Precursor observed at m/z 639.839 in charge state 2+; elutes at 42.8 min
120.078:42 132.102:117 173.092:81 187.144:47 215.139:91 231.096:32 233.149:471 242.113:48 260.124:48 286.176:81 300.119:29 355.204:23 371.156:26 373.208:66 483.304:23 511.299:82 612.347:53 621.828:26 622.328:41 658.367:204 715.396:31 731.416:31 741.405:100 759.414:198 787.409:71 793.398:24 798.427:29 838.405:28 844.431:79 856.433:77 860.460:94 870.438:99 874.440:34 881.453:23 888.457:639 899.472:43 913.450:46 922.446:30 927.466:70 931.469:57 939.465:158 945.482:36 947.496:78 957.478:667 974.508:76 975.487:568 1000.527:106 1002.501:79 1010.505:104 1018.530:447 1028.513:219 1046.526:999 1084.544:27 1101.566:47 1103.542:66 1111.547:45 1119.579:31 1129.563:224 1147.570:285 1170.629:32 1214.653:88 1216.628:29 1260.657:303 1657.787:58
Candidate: TPRGVFTESATL (prob. 99%)
Chemical formula: C56H91N15O19 | Monoisotopic mass: 1277.6616 Da | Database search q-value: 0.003 | Organism: Homo sapiens | Order taken from the database: T1-R3, G4-V5
Ions assigned:
120.078 42 unassigned
132.102 117 y1
173.092 81 internal AT
187.144 47 unassigned
215.139 91 y2-H2O
231.096 32 internal TE
233.149 471 y2
242.113 48 internal SAT-H2O
260.124 48 internal SAT
286.176 81 y3-H2O
300.119 29 unassigned
355.204 23 b3
371.156 26 unassigned
373.208 66 y4-H2O
483.304 23 a5
511.299 82 b5
612.347 53 unassigned
621.828 26 unassigned
622.328 41 unassigned
658.367 204 b6
715.396 31 unassigned
731.416 31 a7
741.405 100 b7-H2O
759.414 198 b7
787.409 71 unassigned
793.398 24 unassigned
798.427 29 unassigned
838.405 28 unassigned
844.431 79 unassigned
856.433 77 unassigned
860.460 94 a8
870.438 99 b8-H2O
874.440 34 unassigned
881.453 23 unassigned
888.457 639 b8
899.472 43 unassigned
913.450 46 unassigned
922.446 30 unassigned
927.466 70 unassigned
931.469 57 unassigned
939.465 158 unassigned
945.482 36 unassigned
947.496 78 a9
957.478 667 b9-H2O
974.508 76 unassigned
975.487 568 b9
1000.527 106 unassigned
1002.501 79 unassigned
1010.505 104 unassigned
1018.530 447 a10
1028.513 219 b10-H2O
1046.526 999 b10
1084.544 27 unassigned
1101.566 47 unassigned
1103.542 66 unassigned
1111.547 45 unassigned
1119.579 31 a11
1129.563 224 b11-H2O
1147.570 285 b11
1170.629 32 unassigned
1214.653 88 unassigned
1216.628 29 unassigned
1260.657 303 unassigned
1657.787 58 unassigned

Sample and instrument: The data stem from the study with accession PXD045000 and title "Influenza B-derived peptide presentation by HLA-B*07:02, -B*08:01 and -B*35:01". The origin of the sample is Homo sapiens. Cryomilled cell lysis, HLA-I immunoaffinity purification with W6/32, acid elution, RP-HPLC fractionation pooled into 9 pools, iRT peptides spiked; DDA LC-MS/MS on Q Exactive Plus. Sample details: strain: C1R.B*07:02; material: B-lymphoblastoid cells; genotype: transfected with HLA-B*07:02; treatment: uninfected; extract: HLA class I peptides immunopurified with W6/32 antibody; fraction: pool 8. Take into account that no protease digestion was applied to these peptides.